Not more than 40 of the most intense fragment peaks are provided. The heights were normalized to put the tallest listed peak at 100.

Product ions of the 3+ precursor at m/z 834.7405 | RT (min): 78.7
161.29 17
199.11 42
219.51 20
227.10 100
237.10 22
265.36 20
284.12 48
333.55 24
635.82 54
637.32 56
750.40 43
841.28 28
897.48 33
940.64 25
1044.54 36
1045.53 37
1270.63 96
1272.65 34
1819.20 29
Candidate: STGIGDTVFAGPEPEFFIFDEVK
Certainty: 0.60
Alternative assignments: none close
Measured neutral mass: 2501.200 Da
Marked peaks: 199.11 (int. PE-CO), 227.10 (int. PE), 284.12 (int. GPE), 635.82 (y10 2+), 637.32 (y5), 750.40 (y6), 1044.54 (y8), 1045.53 (y8 13C), 1270.63 (y10)

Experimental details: Enzymatic digestion was performed using trypsin. Run on Orbitrap Fusion Lumos, fragmented with HCD.